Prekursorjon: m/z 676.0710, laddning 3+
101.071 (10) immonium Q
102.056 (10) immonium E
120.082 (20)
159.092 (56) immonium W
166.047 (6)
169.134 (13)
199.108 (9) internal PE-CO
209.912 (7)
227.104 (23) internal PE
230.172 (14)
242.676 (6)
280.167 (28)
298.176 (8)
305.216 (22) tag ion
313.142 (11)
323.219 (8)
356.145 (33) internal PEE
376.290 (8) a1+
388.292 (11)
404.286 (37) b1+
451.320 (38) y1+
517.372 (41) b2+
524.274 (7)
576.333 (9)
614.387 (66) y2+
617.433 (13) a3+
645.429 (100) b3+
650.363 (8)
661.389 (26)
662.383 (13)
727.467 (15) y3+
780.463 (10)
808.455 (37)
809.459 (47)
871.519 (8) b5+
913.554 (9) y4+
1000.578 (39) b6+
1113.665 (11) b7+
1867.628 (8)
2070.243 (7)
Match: [TMTpro]-VIQPEEIWLYK[TMTpro] [99%]
Mods: a TMTpro tag on the N-terminus and a TMTpro tag on K11
Monoisotopic mass: 2025.1796 Da
Precursor error: +5.7 ppm
Share of listed intensity explained: 64%
Cleavages seen: 9 of 10
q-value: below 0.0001
Precursor neutral mass: 2025.191 Da
Order not fixed by the main ion series: P4-E5

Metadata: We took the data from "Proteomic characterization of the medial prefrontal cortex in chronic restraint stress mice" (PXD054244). organism=Mus musculus. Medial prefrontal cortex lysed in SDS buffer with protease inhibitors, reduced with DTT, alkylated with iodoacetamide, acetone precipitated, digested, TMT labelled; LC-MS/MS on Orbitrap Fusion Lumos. Sample conditions: material: medial prefrontal cortex. For digestion, trypsin was used. The measurements were made on Orbitrap Fusion Lumos.